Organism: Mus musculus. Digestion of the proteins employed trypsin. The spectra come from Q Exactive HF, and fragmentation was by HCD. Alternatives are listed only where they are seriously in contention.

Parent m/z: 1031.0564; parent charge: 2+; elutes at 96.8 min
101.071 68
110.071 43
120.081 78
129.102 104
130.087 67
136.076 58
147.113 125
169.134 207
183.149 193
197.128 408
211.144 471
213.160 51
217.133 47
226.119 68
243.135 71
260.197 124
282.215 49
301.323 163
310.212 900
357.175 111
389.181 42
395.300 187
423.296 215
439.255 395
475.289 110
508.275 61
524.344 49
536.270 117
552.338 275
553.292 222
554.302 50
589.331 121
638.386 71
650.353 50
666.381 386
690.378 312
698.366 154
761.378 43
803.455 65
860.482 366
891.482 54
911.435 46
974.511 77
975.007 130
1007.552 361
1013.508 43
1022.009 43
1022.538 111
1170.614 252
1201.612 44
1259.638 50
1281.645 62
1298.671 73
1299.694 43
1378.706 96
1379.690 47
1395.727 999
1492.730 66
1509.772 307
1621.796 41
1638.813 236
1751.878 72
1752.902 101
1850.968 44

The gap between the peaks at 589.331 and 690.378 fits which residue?
A difference of 101.047 is observed; it matches threonine (T), residue mass 101.048.

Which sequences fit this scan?
#1 IPVIENPQYFGITNSQLK (99%)

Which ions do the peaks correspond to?
y12 1395.727
b3 310.212
b2 211.144
internal PV 197.128
internal PVIE 439.255
b6 666.381
y8 860.482
y9 1007.552
y6 690.378
y13 1509.772
b5 552.338
y10 1170.614
y14 1638.813
b4 423.296
internal PV-CO 169.134
a2 183.149
a4 395.300
y12^2 698.366
y17^2 iso1 975.007
y1 147.113
y2 260.197
y5 589.331
precursor-NH3^2 1022.538
internal IEN 357.175
y4 475.289
y1-H2O 129.102
y12-NH3 1378.706
imm F 120.081
y17^2 974.511
y11 1298.671
internal IE 243.135
a6 638.386
internal PQ 226.119
imm Q 101.071
y1-NH3 130.087
y13-NH3 1492.730
y7 803.455
y11-NH3 1281.645
imm Y 136.076
internal VI 213.160
internal PVIENP 650.353
a3 282.215
a5 524.344
y16 1850.968
internal PQY 389.181
y14-NH3 1621.796

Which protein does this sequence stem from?
BDNF/NT-3 growth factors receptor (Ntrk2, P15209), residues 507 to 524.

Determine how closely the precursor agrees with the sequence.
Error in ppm: +1.9 (calculated m/z 1031.0544).

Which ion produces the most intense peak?
m/z 1395.727 is due to y12, that is, the last 12 residues (PQYFGITNSQLK), charge 1+.

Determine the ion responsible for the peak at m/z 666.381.
Assignment for m/z 666.381: b6, i.e. the first 6 residues (IPVIEN), charge 1+.